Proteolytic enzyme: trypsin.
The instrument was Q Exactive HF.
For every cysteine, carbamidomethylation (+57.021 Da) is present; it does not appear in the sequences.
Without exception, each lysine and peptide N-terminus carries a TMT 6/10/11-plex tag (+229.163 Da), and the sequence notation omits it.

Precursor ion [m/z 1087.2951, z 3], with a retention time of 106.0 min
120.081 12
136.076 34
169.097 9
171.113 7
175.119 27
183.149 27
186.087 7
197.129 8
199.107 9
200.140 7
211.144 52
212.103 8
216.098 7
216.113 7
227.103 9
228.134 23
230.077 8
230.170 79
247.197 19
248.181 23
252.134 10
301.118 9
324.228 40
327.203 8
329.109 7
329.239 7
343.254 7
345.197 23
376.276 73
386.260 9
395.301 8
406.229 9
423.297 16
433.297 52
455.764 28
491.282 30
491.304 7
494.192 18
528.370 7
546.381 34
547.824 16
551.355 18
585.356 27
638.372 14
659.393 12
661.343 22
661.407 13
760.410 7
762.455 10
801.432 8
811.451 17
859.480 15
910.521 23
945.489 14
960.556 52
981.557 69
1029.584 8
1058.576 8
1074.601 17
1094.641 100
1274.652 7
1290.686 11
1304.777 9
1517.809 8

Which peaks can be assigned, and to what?
376.276 y1 +K, 433.297 y2 +G, 546.381 y3 +L, 661.407 y4 +D, 762.455 y5 +T, 960.556 y7 +PT, 1074.601 y8 +N, 343.254 b1 +L, 585.356 b3 +NQ, 811.451 b5 +PE, 910.521 b6 +V, 981.557 b7 +A, 1094.641 b8 +I, 1304.777 b10 +PL, 528.370 y3-H2O, 324.228 internal IPL, 327.203 internal VQV, 423.297 internal PLLV, 551.355 internal PLLVQ, 230.170 whole tag

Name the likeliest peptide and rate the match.
- LNQPEVAIPLLVQVVQSQNPTTDLGK | secure

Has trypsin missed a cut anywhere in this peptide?
No.

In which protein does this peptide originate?
Uncharacterized protein SEE0036 (SEE0036, Q8KPQ8), residues 178 to 203; the same sequence is also encoded elsewhere (other genes: 2).